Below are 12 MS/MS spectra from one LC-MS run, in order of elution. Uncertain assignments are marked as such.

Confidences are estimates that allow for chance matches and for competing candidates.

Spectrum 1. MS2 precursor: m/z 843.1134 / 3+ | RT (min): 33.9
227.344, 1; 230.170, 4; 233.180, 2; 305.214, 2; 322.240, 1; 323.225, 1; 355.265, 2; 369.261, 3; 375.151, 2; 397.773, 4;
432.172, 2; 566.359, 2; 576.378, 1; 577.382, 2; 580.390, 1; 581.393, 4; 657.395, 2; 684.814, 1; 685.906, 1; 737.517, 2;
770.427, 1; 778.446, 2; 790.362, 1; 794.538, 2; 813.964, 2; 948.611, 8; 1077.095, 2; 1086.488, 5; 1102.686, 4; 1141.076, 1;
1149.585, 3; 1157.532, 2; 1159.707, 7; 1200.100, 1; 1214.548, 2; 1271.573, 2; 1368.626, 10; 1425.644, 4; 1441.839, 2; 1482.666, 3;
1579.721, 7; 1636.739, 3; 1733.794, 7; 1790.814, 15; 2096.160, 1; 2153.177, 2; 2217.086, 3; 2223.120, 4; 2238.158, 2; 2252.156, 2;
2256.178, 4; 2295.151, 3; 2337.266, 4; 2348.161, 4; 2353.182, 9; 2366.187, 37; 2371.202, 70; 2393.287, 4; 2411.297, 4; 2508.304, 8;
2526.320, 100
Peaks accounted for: 375.151 is y4 | 432.172 is y5 +G | 1086.488 is y14 | 1157.532 is y15 +A | 1214.548 is y16 +G | 1271.573 is y17 +G | 1368.626 is y18 +P | 684.814 is y18^2+ | 1425.644 is y19 +G | 1482.666 is y20 +G | 1579.721 is y21 +P | 790.362 is y21^2+ | 1636.739 is y22 +G | 1733.794 is y23 +P | 1790.814 is y24 +G | 737.517 is b1 +[TMTpro]-K[TMTpro] | 369.261 is b1^2+ | 794.538 is b2 +G | 397.773 is b2^2+ | 948.611 is b4 +PG | 1102.686 is b6 +PG | 1159.707 is b7 +G | 657.395 is b9^2+ +PG | 685.906 is b10^2+ +G | 1441.839 is b11 +A | 778.446 is b13^2+ +GG | 813.964 is b14^2+ +A | 2096.160 is b20 | 2153.177 is b21 +G | 1077.095 is b21^2+ | 2337.266 is b23 +PS | 305.214 is intact tag
Top hit: [TMTpro]-K[TMTpro]GPGPGGPGGAGGAR[Methyl]GGAGGGPSGD, probability 80% / anything else, probability 20%

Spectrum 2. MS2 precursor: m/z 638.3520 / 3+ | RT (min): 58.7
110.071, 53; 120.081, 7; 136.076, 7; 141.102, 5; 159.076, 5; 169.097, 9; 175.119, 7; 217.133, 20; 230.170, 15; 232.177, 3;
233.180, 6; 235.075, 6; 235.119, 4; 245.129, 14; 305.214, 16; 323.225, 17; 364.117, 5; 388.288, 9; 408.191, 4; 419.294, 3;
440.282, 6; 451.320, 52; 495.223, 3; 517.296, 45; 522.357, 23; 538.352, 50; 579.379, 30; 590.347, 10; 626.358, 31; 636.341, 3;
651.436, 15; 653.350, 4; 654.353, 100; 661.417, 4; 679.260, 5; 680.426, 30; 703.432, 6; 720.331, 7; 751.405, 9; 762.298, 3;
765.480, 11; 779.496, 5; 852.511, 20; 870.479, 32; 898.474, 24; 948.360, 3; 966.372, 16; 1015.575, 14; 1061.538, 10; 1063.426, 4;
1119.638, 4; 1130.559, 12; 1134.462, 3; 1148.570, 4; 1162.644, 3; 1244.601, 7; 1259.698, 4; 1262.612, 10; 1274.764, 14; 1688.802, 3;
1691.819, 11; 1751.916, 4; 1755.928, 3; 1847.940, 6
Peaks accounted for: 451.320 is y1 +K[TMTpro] | 538.352 is y2 +S | 651.436 is y3 +I | 765.480 is y4 +N | 852.511 is y5 +S | 1015.575 is y6 +Y | 1162.644 is y7 +F | 1259.698 is y8 +P | 517.296 is b2 +[TMTpro]-PD | 654.353 is b3 +H | 751.405 is b4 +P | 898.474 is b5 +F | 1061.538 is b6 +Y | 1148.570 is b7 +S | 1262.612 is b8 +N | 636.341 is b3-H2O | 1130.559 is b7-H2O | 1244.601 is b8-H2O | 626.358 is a3 | 870.479 is a5 | 217.133 is internal PF-CO | 235.119 is internal HP | 245.129 is internal PF | 408.191 is internal PFY | 495.223 is internal PFYS | 110.071 is immonium H | 120.081 is immonium F | 136.076 is immonium Y | 305.214 is intact tag
Top hit: [TMTpro]-PDHPFYSNISK[TMTpro], probability 99%
Theoretical neutral mass: 1912.0340 Da
Backbone bonds with an ion: 9 of 10
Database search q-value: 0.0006

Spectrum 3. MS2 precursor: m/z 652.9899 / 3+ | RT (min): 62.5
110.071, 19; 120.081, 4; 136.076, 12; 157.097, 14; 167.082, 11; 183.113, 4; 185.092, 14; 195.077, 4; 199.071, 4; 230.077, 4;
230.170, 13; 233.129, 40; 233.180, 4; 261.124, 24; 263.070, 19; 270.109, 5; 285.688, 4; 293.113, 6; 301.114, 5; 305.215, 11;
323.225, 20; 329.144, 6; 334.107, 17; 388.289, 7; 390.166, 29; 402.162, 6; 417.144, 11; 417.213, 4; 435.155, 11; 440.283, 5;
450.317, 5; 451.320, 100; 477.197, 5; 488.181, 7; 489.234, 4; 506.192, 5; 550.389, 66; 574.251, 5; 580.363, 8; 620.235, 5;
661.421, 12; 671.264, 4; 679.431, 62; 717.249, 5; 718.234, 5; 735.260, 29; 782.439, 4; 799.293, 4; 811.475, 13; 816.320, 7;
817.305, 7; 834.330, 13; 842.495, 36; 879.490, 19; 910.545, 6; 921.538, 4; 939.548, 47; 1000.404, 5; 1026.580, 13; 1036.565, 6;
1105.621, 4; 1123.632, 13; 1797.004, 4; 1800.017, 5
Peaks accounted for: 451.320 is y1 +K[TMTpro] | 550.389 is y2 +V | 679.431 is y3 +E | 842.495 is y4 +Y | 939.548 is y5 +P | 1026.580 is y6 +S | 1123.632 is y7 +P | 263.070 is b2 +M[Oxidation]D | 334.107 is b3 +A | 435.155 is b4 +T | 506.192 is b5 +A | 620.235 is b6 +N | 735.260 is b7 +D | 834.330 is b8 +V | 661.421 is y3-H2O | 921.538 is y5-H2O | 1105.621 is y7-H2O | 199.071 is b2-CH4SO | 270.109 is b3-CH4SO | 417.144 is b4-H2O | 488.181 is b5-H2O | 671.264 is b7-CH4SO | 717.249 is b7-H2O | 718.234 is b7-NH3 | 816.320 is b8-H2O | 817.305 is b8-NH3 | 1000.404 is b10-H2O | 157.097 is internal PS-CO | 167.082 is internal PS-H2O | 185.092 is internal PS | 230.077 is internal ND | 233.129 is internal PY-CO | 261.124 is internal PY | 293.113 is internal YE | 301.114 is internal AND | 329.144 is internal NDV | 390.166 is internal PYE | 402.162 is internal TAND | 477.197 is internal SPYE | 489.234 is internal PYEV | 574.251 is internal PSPYE | 136.076 is immonium Y | 305.215 is intact tag
Top hit: M[Oxidation]DATANDVPSPYEVK[TMTpro], probability 99%
Theoretical neutral mass: 1955.9471 Da
Backbone bonds with an ion: 13 of 14
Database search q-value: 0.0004

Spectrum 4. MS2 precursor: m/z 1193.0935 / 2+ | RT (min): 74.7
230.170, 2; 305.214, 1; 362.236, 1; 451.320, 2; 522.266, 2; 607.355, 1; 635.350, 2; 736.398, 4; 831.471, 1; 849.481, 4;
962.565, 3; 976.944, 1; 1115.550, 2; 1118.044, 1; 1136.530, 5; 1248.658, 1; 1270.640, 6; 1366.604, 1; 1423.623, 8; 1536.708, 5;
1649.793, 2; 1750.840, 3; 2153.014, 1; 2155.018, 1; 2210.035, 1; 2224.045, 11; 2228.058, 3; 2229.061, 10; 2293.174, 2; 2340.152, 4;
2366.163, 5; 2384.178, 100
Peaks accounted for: 451.320 is y1 +K[TMTpro] | 1115.550 is y7 | 1366.604 is y10 +GGD[Cation:Na] | 1423.623 is y11 +G | 1536.708 is y12 +I | 1649.793 is y13 +I | 1750.840 is y14 +T | 362.236 is b1 +[TMTpro]-G | 522.266 is b2 +C[Carbamidomethyl] | 635.350 is b3 +I | 736.398 is b4 +T | 849.481 is b5 +I | 962.565 is b6 +I | 1270.640 is b10 | 831.471 is b5-H2O | 607.355 is a3 | 305.214 is intact tag
Top hit: [TMTpro]-GC[Carbamidomethyl]ITIIGGGDTATC[Carbamidomethyl]C[Carbamidomethyl]AK[TMTpro] + a sodium ion in place of a proton (+21.982 Da) (site open), probability 90%

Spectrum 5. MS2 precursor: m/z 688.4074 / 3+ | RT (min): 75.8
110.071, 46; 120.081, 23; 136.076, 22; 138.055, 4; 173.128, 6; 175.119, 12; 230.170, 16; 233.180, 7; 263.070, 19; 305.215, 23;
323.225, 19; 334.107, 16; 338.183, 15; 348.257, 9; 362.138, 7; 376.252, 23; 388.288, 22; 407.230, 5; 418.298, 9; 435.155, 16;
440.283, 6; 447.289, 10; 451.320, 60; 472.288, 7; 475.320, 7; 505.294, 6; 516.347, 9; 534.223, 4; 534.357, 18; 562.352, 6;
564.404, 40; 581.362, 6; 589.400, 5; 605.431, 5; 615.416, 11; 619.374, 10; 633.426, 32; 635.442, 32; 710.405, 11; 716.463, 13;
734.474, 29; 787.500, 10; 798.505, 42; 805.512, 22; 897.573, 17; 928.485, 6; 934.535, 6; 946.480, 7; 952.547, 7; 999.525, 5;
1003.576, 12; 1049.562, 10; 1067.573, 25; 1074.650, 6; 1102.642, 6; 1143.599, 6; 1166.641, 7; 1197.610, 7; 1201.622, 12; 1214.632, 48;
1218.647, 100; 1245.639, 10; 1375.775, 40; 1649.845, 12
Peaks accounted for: 451.320 is y1 +K[TMTpro] | 564.404 is y2 +L | 635.442 is y3 +A | 798.505 is y4 +Y | 897.573 is y5 +V | 534.357 is b2 +K[TMTpro]T | 633.426 is b3 +V | 734.474 is b4 +T | 805.512 is b5 +A | 952.547 is b6 +M[Oxidation] | 1067.573 is b7 +D | 1166.641 is b8 +V | 516.347 is b2-H2O | 615.416 is b3-H2O | 716.463 is b4-H2O | 787.500 is b5-H2O | 934.535 is b6-H2O | 1003.576 is b7-CH4SO | 1049.562 is b7-H2O | 1102.642 is b8-CH4SO | 605.431 is a3 | 334.107 is internal AM[Oxidation]D | 362.138 is internal M[Oxidation]DV | 435.155 is internal TAM[Oxidation]D | 136.076 is immonium Y | 305.215 is intact tag
Top hit: K[TMTpro]TVTAM[Oxidation]DVVYALK[TMTpro], probability 95%
Theoretical neutral mass: 2062.1993 Da
Backbone bonds with an ion: 11 of 12
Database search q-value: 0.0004

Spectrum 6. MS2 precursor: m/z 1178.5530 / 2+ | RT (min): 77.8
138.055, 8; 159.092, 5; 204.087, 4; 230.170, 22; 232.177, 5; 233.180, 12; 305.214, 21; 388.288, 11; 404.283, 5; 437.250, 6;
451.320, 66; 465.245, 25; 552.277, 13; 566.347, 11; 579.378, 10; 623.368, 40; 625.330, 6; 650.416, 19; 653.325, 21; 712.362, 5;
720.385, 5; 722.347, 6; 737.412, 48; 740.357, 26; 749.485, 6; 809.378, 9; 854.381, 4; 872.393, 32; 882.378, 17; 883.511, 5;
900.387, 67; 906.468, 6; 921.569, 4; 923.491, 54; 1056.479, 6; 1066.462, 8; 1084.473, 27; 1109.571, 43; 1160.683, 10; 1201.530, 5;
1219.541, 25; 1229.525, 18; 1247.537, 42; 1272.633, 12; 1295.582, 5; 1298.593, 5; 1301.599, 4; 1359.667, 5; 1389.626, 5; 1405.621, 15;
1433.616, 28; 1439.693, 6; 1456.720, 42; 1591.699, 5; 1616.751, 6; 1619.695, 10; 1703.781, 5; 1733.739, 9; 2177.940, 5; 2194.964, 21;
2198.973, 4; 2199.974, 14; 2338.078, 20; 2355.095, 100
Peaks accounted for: 451.320 is y1 +K[TMTpro] | 566.347 is y2 +D | 623.368 is y3 +G | 737.412 is y4 +N | 923.491 is y5 +W | 1109.571 is y6 +W | 1272.633 is y7 +Y | 1359.667 is y8 +S | 1456.720 is y9 +P | 1616.751 is y10 +C[Carbamidomethyl] | 1703.781 is y11 +S | 465.245 is b1 +[TMTpro]-C[Carbamidomethyl] | 552.277 is b2 +S | 653.325 is b3 +T | 740.357 is b4 +S | 900.387 is b5 +C[Carbamidomethyl] | 1084.473 is b7 +PS | 1247.537 is b8 +Y | 1433.616 is b9 +W | 1619.695 is b10 +W | 1733.739 is b11 +N | 720.385 is y4-NH3 | 906.468 is y5-NH3 | 1439.693 is y9-NH3 | 722.347 is b4-H2O | 882.378 is b5-H2O | 1066.462 is b7-H2O | 1229.525 is b8-H2O | 437.250 is a1 | 625.330 is a3 | 712.362 is a4 | 872.393 is a5 | 1056.479 is a7 | 1219.541 is a8 | 1405.621 is a9 | 1591.699 is a10 | 159.092 is immonium W | 305.214 is intact tag
Top hit: [TMTpro]-C[Carbamidomethyl]STSC[Carbamidomethyl]PSYWWNGDK[TMTpro], probability 99%
Theoretical neutral mass: 2355.0909 Da
Backbone bonds with an ion: 13 of 13
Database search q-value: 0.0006

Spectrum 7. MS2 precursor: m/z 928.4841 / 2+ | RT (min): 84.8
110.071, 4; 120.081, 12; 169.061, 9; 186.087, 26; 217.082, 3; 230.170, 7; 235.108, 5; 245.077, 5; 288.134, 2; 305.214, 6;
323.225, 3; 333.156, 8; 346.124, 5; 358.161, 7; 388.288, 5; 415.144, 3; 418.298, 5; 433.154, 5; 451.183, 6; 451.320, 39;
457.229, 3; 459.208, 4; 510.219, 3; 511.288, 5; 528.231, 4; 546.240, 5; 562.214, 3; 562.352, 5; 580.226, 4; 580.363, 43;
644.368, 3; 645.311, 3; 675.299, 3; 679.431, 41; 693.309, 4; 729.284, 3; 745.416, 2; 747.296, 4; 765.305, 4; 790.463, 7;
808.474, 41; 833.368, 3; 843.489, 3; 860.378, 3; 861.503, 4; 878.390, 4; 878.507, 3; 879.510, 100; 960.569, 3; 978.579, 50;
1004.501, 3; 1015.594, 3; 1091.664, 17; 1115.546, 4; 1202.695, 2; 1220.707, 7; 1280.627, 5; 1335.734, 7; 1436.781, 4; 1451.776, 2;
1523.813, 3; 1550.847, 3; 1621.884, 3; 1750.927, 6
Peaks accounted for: 451.320 is y1 +K[TMTpro] | 580.363 is y2 +E | 679.431 is y3 +V | 808.474 is y4 +E | 879.510 is y5 +A | 978.579 is y6 +V | 1091.664 is y7 +L | 1220.707 is y8 +E | 1335.734 is y9 +D | 1436.781 is y10 +T | 1523.813 is y11 +S | 186.087 is b2 +GQ | 333.156 is b3 +F | 765.305 is b7 | 878.390 is b8 +L | 562.352 is y2-H2O | 790.463 is y4-H2O | 861.503 is y5-H2O | 960.569 is y6-H2O | 1202.695 is y8-H2O | 169.061 is b2-NH3 | 747.296 is b7-H2O | 860.378 is b8-H2O | 217.082 is internal TD | 235.108 is internal FS | 245.077 is internal DE | 346.124 is internal TDE | 358.161 is internal DEL | 433.154 is internal STDE | 451.183 is internal FSTD | 457.229 is internal DELV | 459.208 is internal TDEL | 120.081 is immonium F | 305.214 is intact tag
Top hit: GQFSTDELVAEVEK[TMTpro], probability 99%
Theoretical neutral mass: 1854.9536 Da
Backbone bonds with an ion: 12 of 13
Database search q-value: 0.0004

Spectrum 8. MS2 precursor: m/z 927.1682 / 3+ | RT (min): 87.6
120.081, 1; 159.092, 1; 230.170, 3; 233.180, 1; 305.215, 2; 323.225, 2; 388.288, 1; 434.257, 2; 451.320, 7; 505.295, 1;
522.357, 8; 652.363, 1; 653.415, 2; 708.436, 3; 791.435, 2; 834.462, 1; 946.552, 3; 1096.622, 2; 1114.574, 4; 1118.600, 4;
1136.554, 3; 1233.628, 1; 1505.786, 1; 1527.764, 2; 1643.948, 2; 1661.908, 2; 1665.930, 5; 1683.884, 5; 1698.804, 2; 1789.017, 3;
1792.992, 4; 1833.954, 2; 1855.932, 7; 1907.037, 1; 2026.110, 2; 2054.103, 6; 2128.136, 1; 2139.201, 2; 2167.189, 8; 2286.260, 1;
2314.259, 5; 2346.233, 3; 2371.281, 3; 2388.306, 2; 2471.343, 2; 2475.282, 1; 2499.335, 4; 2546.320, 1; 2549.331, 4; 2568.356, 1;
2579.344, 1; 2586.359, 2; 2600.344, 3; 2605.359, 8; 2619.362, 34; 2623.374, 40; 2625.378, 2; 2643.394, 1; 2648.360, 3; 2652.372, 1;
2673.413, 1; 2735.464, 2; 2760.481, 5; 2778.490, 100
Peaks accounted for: 451.320 is y1 +K[TMTpro] | 653.415 is y3 +TT | 1096.622 is y8 | 1233.628 is y9 +D[Cation:Na] | 1665.930 is y10 +K[TMTpro] | 2128.136 is y14 | 2346.233 is y16 +AF | 434.257 is b1 +[TMTpro]-E | 505.295 is b2 +A | 652.363 is b3 +F | 1114.574 is b7 | 1683.884 is b9 +K[TMTpro]D[Cation:Na] | 1855.932 is b11 +GD | 834.462 is b5-H2O | 120.081 is immonium F | 305.215 is intact tag
Top hit: [TMTpro]-EAFSLFDK[TMTpro]DGDGTITTK[TMTpro], carrying a sodium ion in place of a proton (+21.982 Da) at an undetermined site, probability 40% / anything else, probability 60%

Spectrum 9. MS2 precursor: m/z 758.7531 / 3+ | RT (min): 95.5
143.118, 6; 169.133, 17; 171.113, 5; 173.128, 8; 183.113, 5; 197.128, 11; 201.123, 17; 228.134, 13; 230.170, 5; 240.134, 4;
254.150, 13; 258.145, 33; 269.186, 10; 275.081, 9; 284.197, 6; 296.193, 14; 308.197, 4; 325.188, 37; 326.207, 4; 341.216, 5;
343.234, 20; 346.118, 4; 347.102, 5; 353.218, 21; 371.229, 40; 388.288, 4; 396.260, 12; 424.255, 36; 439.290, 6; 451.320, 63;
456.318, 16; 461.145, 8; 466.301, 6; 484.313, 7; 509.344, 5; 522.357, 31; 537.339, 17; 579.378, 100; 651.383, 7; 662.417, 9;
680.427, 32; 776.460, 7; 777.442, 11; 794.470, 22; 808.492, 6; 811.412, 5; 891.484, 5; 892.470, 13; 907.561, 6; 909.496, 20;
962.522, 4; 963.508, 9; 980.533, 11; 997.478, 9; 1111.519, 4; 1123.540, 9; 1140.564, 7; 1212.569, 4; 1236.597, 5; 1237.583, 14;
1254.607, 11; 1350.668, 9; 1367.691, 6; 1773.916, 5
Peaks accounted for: 451.320 is y1 +K[TMTpro] | 522.357 is y2 +A | 579.378 is y3 +G | 794.470 is y5 +NT | 909.496 is y6 +D | 980.533 is y7 +A | 1140.564 is y8 +C[Carbamidomethyl] | 1254.607 is y9 +N | 1367.691 is y10 +I | 201.123 is b2 +IS | 371.229 is b4 +LG | 484.313 is b5 +L | 808.492 is b9 | 907.561 is b10 +V | 776.460 is y5-H2O | 777.442 is y5-NH3 | 891.484 is y6-H2O | 892.470 is y6-NH3 | 962.522 is y7-H2O | 963.508 is y7-NH3 | 1123.540 is y8-NH3 | 1236.597 is y9-H2O | 1237.583 is y9-NH3 | 1350.668 is y10-NH3 | 1773.916 is y15-NH3 | 183.113 is b2-H2O | 353.218 is b4-H2O | 466.301 is b5-H2O | 662.417 is b7-H2O | 173.128 is a2 | 343.234 is a4 | 456.318 is a5 | 143.118 is internal LG-CO | 169.133 is internal PV-CO | 171.113 is internal LG | 197.128 is internal PV | 228.134 is internal IN | 240.134 is internal SLG-H2O | 254.150 is internal PVG | 258.145 is internal SLG | 275.081 is internal NC[Carbamidomethyl] | 284.197 is internal LGL | 325.188 is internal PVGA | 341.216 is internal GAVI | 346.118 is internal NC[Carbamidomethyl]A | 347.102 is internal C[Carbamidomethyl]AD | 424.255 is internal PVGAV | 461.145 is internal NC[Carbamidomethyl]AD | 537.339 is internal PVGAVI
Top hit: ISLGLPVGAVINC[Carbamidomethyl]ADNTGAK[TMTpro], probability 99%
Theoretical neutral mass: 2273.2374 Da
Backbone bonds with an ion: 13 of 19
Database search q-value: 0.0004

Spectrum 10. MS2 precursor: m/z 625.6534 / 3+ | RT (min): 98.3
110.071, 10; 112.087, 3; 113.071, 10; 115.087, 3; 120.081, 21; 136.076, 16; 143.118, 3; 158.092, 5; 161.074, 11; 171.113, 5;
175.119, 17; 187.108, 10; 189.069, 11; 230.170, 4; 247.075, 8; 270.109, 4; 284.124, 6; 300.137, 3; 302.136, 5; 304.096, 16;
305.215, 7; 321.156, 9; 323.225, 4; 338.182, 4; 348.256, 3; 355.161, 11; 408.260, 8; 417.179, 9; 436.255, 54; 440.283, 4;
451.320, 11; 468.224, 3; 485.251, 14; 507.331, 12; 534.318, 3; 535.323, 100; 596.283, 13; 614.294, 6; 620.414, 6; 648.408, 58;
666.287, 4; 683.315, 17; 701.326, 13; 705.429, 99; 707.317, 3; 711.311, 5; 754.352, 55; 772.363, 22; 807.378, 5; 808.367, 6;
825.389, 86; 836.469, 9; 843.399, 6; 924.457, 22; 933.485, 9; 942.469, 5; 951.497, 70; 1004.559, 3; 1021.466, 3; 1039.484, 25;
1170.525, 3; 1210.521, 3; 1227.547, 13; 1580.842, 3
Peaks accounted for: no assignments
Top hit: no confident match

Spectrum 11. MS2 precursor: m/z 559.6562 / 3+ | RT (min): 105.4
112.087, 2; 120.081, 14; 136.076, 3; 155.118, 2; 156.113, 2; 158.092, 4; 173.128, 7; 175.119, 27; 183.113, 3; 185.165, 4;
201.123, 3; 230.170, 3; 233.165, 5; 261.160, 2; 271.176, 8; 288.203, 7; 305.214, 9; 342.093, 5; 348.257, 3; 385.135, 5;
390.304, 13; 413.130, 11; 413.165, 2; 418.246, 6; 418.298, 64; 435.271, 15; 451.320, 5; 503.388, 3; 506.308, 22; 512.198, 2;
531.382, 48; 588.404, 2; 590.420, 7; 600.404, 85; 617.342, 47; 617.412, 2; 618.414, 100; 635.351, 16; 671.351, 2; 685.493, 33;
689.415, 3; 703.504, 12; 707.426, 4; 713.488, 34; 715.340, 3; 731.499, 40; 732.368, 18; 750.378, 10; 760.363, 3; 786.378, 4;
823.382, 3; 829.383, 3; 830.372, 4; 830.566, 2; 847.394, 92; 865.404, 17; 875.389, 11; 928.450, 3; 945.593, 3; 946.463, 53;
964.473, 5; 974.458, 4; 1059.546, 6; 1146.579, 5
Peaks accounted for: 175.119 is y1 +R | 288.203 is y2 +I | 435.271 is y3 +F | 506.308 is y4 +A | 635.351 is y5 +E | 732.368 is y6 +D[Dehydrated] | 847.394 is y7 +D | 946.463 is y8 +V | 1059.546 is y9 +L | 1146.579 is y10 +S | 418.298 is b1 +[TMTpro]-L | 531.382 is b2 +L | 618.414 is b3 +S | 731.499 is b4 +L | 830.566 is b5 +V | 945.593 is b6 +D | 158.092 is y1-NH3 | 271.176 is y2-NH3 | 418.246 is y3-NH3 | 617.342 is y5-H2O | 715.340 is y6-NH3 | 829.383 is y7-H2O | 830.372 is y7-NH3 | 928.450 is y8-H2O | 600.404 is b3-H2O | 713.488 is b4-H2O | 390.304 is a1 | 503.388 is a2 | 590.420 is a3 | 703.504 is a4 | 173.128 is internal LS-CO | 183.113 is internal LS-H2O | 201.123 is internal LS | 233.165 is internal FI-CO | 261.160 is internal FI | 342.093 is internal DD[Dehydrated]E | 413.130 is internal DD[Dehydrated]EA | 112.087 is immonium R-NH3 | 120.081 is immonium F | 305.214 is intact tag
Top hit: [TMTpro]-LLSLVDD[Dehydrated]EAFIR, probability 70% / [TMTpro]-LLSLVDDE[Dehydrated]AFIR, probability 20%

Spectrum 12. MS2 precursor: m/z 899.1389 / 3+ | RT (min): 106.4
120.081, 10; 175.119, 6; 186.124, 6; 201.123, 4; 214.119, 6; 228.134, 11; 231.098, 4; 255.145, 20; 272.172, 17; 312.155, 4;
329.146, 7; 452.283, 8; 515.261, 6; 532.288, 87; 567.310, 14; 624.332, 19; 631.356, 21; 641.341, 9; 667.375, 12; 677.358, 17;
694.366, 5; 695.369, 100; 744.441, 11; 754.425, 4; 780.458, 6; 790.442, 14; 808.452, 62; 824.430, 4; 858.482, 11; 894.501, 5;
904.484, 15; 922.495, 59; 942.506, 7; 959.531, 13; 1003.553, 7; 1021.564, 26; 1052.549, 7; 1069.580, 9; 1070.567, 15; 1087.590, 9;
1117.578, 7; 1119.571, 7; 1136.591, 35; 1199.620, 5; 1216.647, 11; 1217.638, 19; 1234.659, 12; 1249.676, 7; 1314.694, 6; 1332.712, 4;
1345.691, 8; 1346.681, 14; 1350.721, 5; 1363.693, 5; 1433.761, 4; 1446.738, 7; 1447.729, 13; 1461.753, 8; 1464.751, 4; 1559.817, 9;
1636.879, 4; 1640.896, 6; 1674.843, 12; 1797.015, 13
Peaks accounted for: 175.119 is y1 +R | 272.172 is y2 +P | 532.288 is y4 +PY | 631.356 is y5 +V | 744.441 is y6 +L | 858.482 is y7 +N | 959.531 is y8 +T | 1087.590 is y9 +Q | 1234.659 is y10 +F | 1363.693 is y11 +E | 1446.738 is y12 +T[Dehydrated] | 1559.817 is y13 +L | 1674.843 is y14 +D | 452.283 is b1 +[TMTpro]-F | 567.310 is b2 +D | 624.332 is b3 +G | 695.369 is b4 +A | 808.452 is b5 +L | 922.495 is b6 +N | 1021.564 is b7 +V | 1136.591 is b8 +D | 1249.676 is b9 +L | 1332.712 is b10 +T[Dehydrated] | 1461.753 is b11 +E | 255.145 is y2-NH3 | 515.261 is y4-NH3 | 942.506 is y8-NH3 | 1069.580 is y9-H2O | 1070.567 is y9-NH3 | 1216.647 is y10-H2O | 1217.638 is y10-NH3 | 1345.691 is y11-H2O | 1346.681 is y11-NH3 | 677.358 is b4-H2O | 790.442 is b5-H2O | 904.484 is b6-H2O | 1003.553 is b7-H2O | 1119.571 is b8-NH3 | 1314.694 is b10-H2O | 667.375 is a4 | 780.458 is a5 | 894.501 is a6 | 1433.761 is a11 | 186.124 is internal NV-CO | 214.119 is internal NV | 228.134 is internal LN | 312.155 is internal DLT[Dehydrated] | 329.146 is internal NVD | 120.081 is immonium F
Top hit: [TMTpro]-FDGALNVDLT[Dehydrated]EFQTNLVPYPR, probability 80% / [TMTpro]-FDGALNVDLTE[Dehydrated]FQTNLVPYPR, probability 10%

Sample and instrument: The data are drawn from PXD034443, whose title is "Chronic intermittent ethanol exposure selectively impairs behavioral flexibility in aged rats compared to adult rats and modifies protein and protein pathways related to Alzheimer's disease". The sample material stems from Rattus norvegicus. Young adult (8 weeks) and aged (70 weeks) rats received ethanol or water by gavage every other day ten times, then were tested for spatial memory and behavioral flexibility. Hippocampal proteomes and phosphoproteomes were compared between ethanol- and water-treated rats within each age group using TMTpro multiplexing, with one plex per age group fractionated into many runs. Experimental condition: material: hippocampus; time: young adult (8 weeks old at start); tmt mix: ethanol gavage and water gavage rats; fraction: 7. Protease for the digest: trypsin. The instrument in this experiment was Q Exactive HF.